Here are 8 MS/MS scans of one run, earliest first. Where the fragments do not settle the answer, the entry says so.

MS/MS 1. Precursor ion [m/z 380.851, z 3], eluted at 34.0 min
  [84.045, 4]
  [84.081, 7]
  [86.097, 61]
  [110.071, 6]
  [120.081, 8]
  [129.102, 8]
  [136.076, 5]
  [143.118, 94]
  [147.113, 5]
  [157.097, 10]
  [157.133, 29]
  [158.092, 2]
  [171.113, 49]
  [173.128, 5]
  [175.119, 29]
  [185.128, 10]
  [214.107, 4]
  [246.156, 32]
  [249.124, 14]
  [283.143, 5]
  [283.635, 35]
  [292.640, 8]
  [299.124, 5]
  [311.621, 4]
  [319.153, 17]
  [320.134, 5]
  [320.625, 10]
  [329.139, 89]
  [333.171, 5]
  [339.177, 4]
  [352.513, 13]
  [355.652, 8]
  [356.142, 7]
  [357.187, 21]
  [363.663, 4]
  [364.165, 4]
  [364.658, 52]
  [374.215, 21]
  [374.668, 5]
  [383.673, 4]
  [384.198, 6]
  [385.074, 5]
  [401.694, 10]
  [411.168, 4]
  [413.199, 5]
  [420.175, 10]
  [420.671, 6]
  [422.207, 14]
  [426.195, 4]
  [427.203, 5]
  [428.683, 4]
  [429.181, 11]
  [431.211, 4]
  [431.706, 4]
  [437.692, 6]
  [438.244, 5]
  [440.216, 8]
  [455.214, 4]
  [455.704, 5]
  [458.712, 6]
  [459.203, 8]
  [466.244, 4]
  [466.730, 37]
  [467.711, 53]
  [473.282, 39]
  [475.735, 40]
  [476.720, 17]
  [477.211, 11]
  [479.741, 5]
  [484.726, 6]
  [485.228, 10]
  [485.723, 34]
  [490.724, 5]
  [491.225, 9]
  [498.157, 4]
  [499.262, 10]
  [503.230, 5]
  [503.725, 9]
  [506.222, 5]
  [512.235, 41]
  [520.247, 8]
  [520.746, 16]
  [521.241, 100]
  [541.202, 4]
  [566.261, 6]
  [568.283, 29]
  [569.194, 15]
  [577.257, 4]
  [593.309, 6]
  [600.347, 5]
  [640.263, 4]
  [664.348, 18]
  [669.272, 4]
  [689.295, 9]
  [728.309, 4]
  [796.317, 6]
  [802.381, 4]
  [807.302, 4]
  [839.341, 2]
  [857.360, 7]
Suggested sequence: unidentified

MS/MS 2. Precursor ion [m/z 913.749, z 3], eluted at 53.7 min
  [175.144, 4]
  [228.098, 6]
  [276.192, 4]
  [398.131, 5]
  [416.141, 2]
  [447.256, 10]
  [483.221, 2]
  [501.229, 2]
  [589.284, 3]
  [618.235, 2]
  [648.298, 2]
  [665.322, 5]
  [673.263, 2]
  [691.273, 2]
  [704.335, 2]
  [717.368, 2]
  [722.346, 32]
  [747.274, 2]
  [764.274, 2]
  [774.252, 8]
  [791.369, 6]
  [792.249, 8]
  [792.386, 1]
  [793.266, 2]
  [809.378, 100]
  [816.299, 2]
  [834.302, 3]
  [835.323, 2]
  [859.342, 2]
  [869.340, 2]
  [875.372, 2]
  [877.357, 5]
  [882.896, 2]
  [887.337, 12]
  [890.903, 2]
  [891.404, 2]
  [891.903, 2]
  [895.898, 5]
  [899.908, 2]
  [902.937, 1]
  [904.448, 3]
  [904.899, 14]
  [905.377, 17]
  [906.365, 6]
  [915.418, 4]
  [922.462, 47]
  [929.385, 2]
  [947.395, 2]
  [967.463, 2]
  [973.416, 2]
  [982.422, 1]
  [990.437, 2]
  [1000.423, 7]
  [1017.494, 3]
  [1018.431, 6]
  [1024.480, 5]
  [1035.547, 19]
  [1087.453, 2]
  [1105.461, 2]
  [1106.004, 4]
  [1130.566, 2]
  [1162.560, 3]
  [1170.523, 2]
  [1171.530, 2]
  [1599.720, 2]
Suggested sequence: EGNDLYNEMIESN[+0.9840]VINADKPEESK (moderate)
Peak annotations:
  398.13 b4-H2O
  1024.48 y18++
  1106.00 y19++
  589.28 y5
  1162.56 y20++
  1017.49 y9
  717.37 y6
  416.14 b4
  1130.57 y10
  967.46 y17++
  902.94 y16++

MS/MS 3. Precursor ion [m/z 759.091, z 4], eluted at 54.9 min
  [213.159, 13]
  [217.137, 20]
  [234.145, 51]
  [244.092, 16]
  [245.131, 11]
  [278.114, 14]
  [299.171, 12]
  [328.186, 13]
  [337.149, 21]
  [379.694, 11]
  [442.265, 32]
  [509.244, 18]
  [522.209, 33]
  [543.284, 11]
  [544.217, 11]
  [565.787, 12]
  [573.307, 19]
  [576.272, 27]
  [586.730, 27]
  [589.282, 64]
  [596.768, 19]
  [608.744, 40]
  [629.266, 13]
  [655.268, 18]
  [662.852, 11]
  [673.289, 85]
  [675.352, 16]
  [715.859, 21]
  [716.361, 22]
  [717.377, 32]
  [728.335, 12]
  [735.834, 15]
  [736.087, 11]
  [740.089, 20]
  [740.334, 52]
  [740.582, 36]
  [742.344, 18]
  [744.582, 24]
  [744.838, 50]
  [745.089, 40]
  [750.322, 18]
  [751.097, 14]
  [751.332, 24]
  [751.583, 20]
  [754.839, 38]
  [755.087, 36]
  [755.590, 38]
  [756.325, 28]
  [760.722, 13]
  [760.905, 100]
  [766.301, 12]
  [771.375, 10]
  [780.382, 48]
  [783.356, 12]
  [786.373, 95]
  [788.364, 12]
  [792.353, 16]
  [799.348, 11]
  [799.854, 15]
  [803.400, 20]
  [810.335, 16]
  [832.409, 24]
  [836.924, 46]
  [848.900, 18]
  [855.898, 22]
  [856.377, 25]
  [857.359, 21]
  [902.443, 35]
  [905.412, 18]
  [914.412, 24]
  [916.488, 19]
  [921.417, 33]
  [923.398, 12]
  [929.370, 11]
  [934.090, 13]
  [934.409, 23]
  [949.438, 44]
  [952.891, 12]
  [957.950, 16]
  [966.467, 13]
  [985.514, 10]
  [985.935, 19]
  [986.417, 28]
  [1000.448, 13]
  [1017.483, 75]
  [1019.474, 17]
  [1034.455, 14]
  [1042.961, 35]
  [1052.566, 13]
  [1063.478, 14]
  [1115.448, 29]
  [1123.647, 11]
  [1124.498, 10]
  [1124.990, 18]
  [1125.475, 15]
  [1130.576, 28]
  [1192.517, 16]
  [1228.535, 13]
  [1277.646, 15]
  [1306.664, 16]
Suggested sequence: TREGNDLYNEMIESNVINADKPEESK with a calcium ion in place of two protons (+37.947 Da); the site is not settled (high)
Protein match: ATP synthase subunit beta (atpD, P26527) | Species: Synechocystis sp.
Peak annotations:
  786.37 b7
  673.29 b6
  1017.48 y9
  589.28 y5
  234.15 y2
  949.44 b8
  754.84 parent-NH3++++
  755.09 parent-NH3++++ isotope
  1042.96 y18++
  921.42 y16++
  717.38 y6
  1130.58 y10
  832.41 y7
  716.36 y13++ isotope
  855.90 y15++
  715.86 y13++
  337.15 b6++
  985.94 y17++
  596.77 b10++
  1124.99 y19++ isotope
  509.24 y9++
  1192.52 b10
  799.85 y14++ isotope
  1063.48 b9
  1034.46 y18-NH3++
  1000.45 y9-NH3
  565.79 y10++
  299.17 internal-INA
  799.35 y14++
  1124.50 y19++

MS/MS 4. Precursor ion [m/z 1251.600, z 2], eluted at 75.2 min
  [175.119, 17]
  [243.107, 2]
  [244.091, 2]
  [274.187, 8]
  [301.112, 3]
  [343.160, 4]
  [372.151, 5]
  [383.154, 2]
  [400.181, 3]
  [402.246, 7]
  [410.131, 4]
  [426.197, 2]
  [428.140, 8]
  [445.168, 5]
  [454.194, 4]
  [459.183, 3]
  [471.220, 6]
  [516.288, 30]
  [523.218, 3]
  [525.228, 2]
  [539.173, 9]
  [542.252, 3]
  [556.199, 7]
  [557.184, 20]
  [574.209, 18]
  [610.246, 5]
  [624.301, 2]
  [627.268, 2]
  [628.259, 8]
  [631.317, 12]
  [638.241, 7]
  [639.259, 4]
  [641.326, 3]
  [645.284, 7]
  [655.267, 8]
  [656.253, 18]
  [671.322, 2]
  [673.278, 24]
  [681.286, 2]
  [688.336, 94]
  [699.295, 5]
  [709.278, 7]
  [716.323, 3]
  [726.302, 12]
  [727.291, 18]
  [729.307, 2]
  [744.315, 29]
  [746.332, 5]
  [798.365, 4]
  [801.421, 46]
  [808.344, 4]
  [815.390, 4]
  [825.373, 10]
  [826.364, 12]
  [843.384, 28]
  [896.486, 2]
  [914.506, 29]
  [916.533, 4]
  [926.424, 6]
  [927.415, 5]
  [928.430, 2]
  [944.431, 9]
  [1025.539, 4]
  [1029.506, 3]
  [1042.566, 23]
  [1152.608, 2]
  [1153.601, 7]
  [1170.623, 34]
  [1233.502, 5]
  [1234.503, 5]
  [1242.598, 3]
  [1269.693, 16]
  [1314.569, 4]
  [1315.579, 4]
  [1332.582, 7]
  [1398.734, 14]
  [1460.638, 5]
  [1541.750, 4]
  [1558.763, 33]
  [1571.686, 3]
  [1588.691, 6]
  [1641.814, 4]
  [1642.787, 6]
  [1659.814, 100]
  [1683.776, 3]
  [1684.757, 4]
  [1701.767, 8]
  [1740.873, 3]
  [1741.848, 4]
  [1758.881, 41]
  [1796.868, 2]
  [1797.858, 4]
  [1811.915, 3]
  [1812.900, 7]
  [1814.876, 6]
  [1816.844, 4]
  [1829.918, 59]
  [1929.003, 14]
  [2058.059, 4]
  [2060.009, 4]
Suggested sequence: NSAGN[+0.9840]EVAVTC[+57.0215]EVQQLLGDNQVR (low); N[+0.9840]SAGNEVAVTC[+57.0215]EVQQLLGDNQVR (low)
Positional isomers that this scan does not fully resolve.
Protein match: ATP synthase subunit beta (atpD, P26527) | Species: Synechocystis sp.
Peak annotations (first sequence):
  1659.81 y14
  688.34 y6
  1829.92 y16
  801.42 y7
  1758.88 y15
  1170.62 y10
  1558.76 y13
  516.29 y4
  914.51 y8
  744.32 b8
  843.38 b9
  673.28 b7
  1042.57 y9
  557.18 b6-NH3
  656.25 b7-NH3
  727.29 b8-NH3
  574.21 b6
  175.12 y1
  1269.69 y11
  1398.73 y12
  826.36 b9-NH3
  631.32 y5
  726.30 b8-H2O
  825.37 b9-H2O
  944.43 b10
  655.27 b7-H2O
  274.19 y2
  1701.77 b16
  428.14 b5-NH3
  402.25 y3
  1332.58 b13
  645.28 a7
  1812.90 y16-NH3
  556.20 b6-H2O
  1153.60 y10-NH3
  1642.79 y14-NH3
  1588.69 b15
  926.42 b10-H2O
  1234.50 b12 isotope
  1233.50 b12
  445.17 b5
  1460.64 b14
  1684.76 b16-NH3
  1741.85 y15-NH3
  1641.81 y14-H2O
  1541.75 y13-NH3
  1315.58 b13-H2O isotope
  815.39 a9
  1314.57 b13-H2O
  1025.54 y9-NH3
  400.18 internal-LGDN
  1811.92 y16-H2O
  716.32 a8
  1242.60 parent-H2O++
  1740.87 y15-H2O
  1683.78 b16-H2O
  1152.61 y10-H2O
  244.09 internal-AGN[+0.9840]
  243.11 internal-NQ
  896.49 y8-H2O

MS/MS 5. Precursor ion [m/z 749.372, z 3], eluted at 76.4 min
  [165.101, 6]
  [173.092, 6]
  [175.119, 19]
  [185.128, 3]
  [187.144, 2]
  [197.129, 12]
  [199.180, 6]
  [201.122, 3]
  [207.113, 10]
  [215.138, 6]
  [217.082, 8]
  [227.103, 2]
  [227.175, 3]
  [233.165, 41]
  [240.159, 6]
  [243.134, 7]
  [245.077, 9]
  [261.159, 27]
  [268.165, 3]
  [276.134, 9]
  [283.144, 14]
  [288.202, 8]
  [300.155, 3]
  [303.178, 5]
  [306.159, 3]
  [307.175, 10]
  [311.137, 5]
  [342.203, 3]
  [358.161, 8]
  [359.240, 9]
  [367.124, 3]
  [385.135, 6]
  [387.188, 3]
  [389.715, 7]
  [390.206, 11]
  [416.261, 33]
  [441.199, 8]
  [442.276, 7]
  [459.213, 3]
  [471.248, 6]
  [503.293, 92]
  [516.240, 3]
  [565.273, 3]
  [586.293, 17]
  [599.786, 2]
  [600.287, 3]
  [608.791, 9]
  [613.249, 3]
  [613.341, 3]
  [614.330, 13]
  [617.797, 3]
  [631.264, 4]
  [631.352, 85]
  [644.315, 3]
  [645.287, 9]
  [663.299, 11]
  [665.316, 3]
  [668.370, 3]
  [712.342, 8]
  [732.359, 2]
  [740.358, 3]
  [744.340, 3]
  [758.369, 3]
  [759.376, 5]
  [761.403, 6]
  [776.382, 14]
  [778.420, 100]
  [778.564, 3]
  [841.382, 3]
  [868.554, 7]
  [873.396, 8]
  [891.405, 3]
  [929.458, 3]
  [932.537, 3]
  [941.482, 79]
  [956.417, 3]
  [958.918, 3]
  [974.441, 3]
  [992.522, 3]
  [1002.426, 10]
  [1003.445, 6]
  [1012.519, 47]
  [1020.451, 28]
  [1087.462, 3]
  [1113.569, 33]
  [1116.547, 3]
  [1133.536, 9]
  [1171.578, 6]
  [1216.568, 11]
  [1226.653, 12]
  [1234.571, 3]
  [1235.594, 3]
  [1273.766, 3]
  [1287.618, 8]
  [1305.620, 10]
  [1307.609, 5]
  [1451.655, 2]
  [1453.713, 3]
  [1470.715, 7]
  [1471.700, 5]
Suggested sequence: FLEGSELN[+0.9840]ELTAYFQSGALR (very high)
Protein match: Phycobiliprotein ApcE (apcE, Q55544) | Species: Synechocystis sp.
Peak annotations:
  778.42 y7
  503.29 y5
  631.35 y6
  941.48 y8
  1012.52 y9
  233.17 a2
  416.26 y4
  1113.57 y10
  1020.45 b9
  261.16 b2
  175.12 y1
  776.38 b7
  283.14 internal-YF-CO
  614.33 y6-NH3
  197.13 internal-LT-H2O
  1226.65 y11
  1216.57 b11-H2O
  663.30 b6
  390.21 b3
  1305.62 b12
  307.18 y6-H2O++
  276.13 internal-FQ
  245.08 internal-N[+0.9840]E
  359.24 y3
  645.29 b6-H2O
  1133.54 b10
  1287.62 b12-H2O
  288.20 y2
  873.40 b8-H2O
  358.16 internal-ELN[+0.9840]
  217.08 internal-SE
  389.72 y7++
  243.13 internal-LE
  1470.72 y13
  471.25 y8++
  215.14 internal-LT
  173.09 internal-TA
  311.14 internal-YF
  891.41 b8
  516.24 b5-H2O
  300.16 internal-LEG
  613.34 y6-H2O
  387.19 internal-LEGS
  185.13 internal-AL
  758.37 b7-H2O
  187.14 internal-LT-CO
  1451.66 b13-NH3

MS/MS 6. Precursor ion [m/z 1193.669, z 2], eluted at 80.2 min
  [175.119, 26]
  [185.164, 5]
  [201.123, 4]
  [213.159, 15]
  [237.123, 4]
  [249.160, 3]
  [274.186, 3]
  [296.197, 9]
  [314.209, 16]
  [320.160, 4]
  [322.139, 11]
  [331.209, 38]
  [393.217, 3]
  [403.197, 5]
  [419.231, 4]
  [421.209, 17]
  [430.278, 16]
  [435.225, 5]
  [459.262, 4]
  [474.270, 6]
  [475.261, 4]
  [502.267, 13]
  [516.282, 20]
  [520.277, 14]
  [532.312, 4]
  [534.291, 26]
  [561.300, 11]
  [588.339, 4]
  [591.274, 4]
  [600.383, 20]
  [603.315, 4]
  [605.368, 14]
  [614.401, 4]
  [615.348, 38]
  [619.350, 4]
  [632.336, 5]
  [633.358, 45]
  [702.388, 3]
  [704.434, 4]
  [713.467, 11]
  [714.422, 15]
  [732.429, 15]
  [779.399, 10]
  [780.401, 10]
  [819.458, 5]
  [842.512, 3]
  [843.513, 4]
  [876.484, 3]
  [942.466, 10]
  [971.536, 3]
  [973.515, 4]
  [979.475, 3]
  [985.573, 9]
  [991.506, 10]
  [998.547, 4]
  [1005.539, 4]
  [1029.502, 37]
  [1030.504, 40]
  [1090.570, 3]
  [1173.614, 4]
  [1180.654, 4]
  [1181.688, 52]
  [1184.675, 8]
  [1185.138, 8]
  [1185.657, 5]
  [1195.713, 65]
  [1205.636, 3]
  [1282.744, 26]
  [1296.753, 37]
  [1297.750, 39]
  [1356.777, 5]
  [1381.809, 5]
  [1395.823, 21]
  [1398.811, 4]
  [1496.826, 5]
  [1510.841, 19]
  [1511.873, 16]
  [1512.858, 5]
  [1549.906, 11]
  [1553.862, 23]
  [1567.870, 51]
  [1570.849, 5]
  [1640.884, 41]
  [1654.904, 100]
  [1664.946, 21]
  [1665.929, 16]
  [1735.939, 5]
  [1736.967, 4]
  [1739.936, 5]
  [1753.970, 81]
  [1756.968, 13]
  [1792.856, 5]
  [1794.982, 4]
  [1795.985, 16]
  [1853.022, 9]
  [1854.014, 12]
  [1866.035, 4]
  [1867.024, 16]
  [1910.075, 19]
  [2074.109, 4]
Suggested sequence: LVTYGVVSGDVTPIE[+14.0157]EIGLVGVR (moderate); LVTYGVVSGDVTPIEE[+14.0157]IGLVGVR (very low)
Positional isomers that this scan does not fully resolve.
Protein match: Allophycocyanin alpha chain (apcA, Q01951) | Species: Synechocystis sp.
Peak annotations (first sequence):
  1654.90 y16
  1753.97 y17
  1195.71 y11
  1567.87 y15
  633.36 b6
  1297.75 y12 isotope
  615.35 b6-H2O
  331.21 y3
  1296.75 y12
  175.12 y1
  534.29 b5
  1395.82 y13
  516.28 b5-H2O
  600.38 y6
  1510.84 y14
  1910.08 y19
  421.21 internal-VTYG
  430.28 y4
  314.21 b3
  732.43 b7
  714.42 b7-H2O
  213.16 b2
  605.37 a6
  1854.01 y18 isotope
  713.47 y7
  322.14 internal-TYG
  991.51 b10
  296.20 b3-H2O
  985.57 y9
  1853.02 y18
  1184.68 parent-H2O++
  1185.14 parent-NH3++
  185.16 a2
  1735.94 y17-H2O
  819.46 b8
  704.43 a7
  459.26 b4-H2O
  320.16 internal-YGV
  419.23 internal-YGVV
  973.52 b10-H2O
  1173.61 b12-H2O
  201.12 internal-VT
  1736.97 y17-NH3
  274.19 y2
  876.48 b9
  1090.57 b11
  842.51 y8

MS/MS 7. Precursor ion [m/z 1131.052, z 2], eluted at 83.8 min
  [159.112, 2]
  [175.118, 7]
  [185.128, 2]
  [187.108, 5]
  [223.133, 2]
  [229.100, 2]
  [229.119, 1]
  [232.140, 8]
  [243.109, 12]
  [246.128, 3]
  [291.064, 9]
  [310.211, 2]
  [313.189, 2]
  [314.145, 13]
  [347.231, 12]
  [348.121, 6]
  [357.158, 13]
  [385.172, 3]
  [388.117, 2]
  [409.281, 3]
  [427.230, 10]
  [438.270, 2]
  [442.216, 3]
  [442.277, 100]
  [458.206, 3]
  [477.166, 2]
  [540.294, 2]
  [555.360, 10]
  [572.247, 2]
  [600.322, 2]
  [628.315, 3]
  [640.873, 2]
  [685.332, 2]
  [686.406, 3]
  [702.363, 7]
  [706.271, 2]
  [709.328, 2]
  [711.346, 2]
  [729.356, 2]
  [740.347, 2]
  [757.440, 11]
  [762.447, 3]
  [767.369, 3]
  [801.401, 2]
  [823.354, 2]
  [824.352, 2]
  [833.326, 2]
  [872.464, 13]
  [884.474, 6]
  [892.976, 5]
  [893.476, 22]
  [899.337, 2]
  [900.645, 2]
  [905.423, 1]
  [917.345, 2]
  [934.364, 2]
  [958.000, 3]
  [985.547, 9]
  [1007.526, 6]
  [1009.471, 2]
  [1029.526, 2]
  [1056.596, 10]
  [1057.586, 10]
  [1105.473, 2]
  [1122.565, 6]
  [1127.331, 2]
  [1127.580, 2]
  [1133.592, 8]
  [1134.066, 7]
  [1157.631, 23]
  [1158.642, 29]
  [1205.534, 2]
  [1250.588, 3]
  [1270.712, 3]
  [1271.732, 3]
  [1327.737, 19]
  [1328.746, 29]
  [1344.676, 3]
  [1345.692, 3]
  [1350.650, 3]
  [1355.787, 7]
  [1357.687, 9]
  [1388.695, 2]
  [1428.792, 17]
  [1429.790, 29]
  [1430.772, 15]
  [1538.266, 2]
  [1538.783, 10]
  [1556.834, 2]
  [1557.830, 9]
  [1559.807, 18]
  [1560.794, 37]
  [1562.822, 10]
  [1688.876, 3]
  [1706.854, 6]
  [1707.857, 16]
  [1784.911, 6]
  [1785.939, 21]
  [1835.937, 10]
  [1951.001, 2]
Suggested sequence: SVC[+57.0215]EPMQ[+0.9840]TGITAIDAMIPIGR (high)
Protein match: ATP synthase subunit alpha (atpA, P27179) | Species: Synechocystis sp.
Peak annotations:
  442.28 y4
  1158.64 y11 isotope
  1429.79 y14 isotope
  1328.75 y13 isotope
  1157.63 y11
  893.48 y17++
  1785.94 y17
  1327.74 y13
  1428.79 y14
  872.46 y8
  757.44 y7
  555.36 y5
  1056.60 y10
  1557.83 y15
  985.55 y9
  232.14 y2
  175.12 y1
  884.47 y17-H2O++
  187.11 b2
  686.41 y6
  1270.71 y12
  1688.88 y16
  958.00 y18++
  917.35 b8-NH3
  934.36 b8
  833.33 b7
  159.11 a2
  185.13 internal-AI
  1205.53 b11
  229.10 internal-PM
  229.12 internal-ID

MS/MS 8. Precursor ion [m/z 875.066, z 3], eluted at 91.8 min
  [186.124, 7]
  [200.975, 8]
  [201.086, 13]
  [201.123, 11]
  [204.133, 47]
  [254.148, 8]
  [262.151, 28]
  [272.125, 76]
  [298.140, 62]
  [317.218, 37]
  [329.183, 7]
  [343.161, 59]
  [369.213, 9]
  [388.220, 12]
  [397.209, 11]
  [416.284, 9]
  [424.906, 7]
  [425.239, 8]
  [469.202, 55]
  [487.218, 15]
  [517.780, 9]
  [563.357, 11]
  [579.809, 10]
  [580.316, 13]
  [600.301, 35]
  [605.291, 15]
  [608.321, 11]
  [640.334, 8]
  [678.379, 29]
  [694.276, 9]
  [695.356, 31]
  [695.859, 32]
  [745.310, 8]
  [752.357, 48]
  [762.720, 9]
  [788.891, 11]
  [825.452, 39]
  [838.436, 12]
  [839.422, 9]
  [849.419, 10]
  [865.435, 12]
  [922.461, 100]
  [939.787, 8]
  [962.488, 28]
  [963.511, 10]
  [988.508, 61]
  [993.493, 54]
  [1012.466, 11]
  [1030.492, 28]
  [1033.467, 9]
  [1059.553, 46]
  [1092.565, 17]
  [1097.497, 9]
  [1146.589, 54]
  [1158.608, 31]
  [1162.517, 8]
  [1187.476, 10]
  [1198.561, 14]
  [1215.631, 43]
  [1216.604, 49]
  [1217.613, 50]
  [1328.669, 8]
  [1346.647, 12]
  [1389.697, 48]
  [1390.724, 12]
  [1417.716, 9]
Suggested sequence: [+43.0058]-EVASGLMSSDDAAEASAYFDFVIGK (high)
Protein match: Allophycocyanin alpha chain (apcA, Q01951) | Species: Synechocystis sp.
Peak annotations:
  272.13 b2
  988.51 y8
  343.16 b3
  469.20 b5-H2O
  1146.59 y10
  1217.61 y11
  204.13 y2
  1059.55 y9
  825.45 y7
  317.22 y3
  600.30 b6
  678.38 y6
  487.22 b5
  201.09 internal-AE
  1346.65 y12
  1012.47 y19++
  563.36 y5
  1097.50 y21++
  416.28 y4
  1417.72 y13
  1328.67 y12-H2O
  186.12 y2-H2O
  329.18 internal-ASGL

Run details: This sample is of Synechocystis sp. PCC 6803 substr. GT-S origin. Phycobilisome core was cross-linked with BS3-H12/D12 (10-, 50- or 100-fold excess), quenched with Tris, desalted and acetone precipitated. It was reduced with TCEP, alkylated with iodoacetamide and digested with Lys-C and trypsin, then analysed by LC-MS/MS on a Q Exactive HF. The sample: treatment: BS3 chemical cross-linking. Proteins were proteolysed with trypsin. Source instrument: Q Exactive HF.